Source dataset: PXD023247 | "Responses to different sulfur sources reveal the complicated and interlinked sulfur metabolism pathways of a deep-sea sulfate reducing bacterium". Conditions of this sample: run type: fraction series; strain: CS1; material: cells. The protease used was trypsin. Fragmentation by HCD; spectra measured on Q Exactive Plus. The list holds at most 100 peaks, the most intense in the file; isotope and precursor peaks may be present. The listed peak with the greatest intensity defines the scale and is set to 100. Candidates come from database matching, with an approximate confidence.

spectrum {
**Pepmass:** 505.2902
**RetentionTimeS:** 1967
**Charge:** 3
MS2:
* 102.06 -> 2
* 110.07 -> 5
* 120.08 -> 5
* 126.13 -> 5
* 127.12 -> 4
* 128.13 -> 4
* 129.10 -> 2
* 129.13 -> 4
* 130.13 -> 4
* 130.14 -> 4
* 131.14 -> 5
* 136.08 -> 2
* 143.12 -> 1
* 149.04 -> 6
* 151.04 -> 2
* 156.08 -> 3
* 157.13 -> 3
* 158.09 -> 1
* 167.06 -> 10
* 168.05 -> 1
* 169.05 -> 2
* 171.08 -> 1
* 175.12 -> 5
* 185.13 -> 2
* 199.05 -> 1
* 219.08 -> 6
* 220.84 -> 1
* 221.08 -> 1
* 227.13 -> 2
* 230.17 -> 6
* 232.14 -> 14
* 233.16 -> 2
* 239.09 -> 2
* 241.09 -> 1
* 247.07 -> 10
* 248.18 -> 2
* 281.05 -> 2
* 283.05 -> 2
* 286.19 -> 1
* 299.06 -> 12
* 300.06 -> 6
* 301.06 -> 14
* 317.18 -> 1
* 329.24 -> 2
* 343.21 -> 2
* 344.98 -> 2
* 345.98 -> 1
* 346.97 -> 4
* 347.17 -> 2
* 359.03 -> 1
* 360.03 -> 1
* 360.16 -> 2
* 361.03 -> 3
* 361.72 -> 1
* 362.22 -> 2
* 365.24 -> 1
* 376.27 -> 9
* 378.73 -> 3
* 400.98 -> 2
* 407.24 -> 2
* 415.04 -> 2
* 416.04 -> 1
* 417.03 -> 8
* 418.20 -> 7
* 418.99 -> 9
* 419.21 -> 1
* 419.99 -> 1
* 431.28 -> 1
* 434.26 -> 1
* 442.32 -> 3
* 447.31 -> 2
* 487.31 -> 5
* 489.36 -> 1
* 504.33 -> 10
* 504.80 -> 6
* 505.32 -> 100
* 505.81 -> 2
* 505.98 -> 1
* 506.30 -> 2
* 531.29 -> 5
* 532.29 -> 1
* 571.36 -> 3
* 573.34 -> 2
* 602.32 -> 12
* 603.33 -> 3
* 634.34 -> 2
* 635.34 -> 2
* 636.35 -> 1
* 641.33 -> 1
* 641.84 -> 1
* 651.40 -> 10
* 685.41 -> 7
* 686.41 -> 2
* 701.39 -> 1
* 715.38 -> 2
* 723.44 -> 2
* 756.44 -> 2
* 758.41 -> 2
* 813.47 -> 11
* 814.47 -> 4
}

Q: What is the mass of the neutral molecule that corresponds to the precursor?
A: Subtract 1.00728 from the m/z and multiply the result by 3: 1512.849 Da.

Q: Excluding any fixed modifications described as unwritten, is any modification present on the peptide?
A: Yes. Mods: a TMT 6/10/11-plex tag on the N-terminus.

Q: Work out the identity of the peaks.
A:
175.12  y(1) +R
232.14  y(2) +G
347.17  y(3) +D
418.20  y(4) +A
531.29  y(5) +I
602.32  y(6) +A
701.39  y(7) +V
758.41  y(8) +G
329.24  b(1) +[+229.1629]-V
442.32  b(2) +I
571.36  b(3) +E
685.41  b(4) +N
756.44  b(5) +A
813.47  b(6) +G
158.09  y(1)-NH3
102.06  immonium E
230.17  tag ion
126.13  reporter
127.12  reporter
128.13  reporter
129.13  reporter
130.13  reporter
130.14  reporter
131.14  reporter
419.21  y(4) isotope
532.29  y(5) isotope
603.33  y(6) isotope
686.41  b(4) isotope
814.47  b(6) isotope

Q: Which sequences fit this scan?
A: [+229.1629]-VIENAGVAIADGR (firm)

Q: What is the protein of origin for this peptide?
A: 5-methylthioadenosine/S-adenosylhomocysteine deaminase (mtaD, A0ABX6NE26), residues 24 to 36.

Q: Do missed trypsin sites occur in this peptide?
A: Zero.

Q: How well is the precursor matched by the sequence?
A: Error in ppm: +1.6 (calculated m/z 505.2894).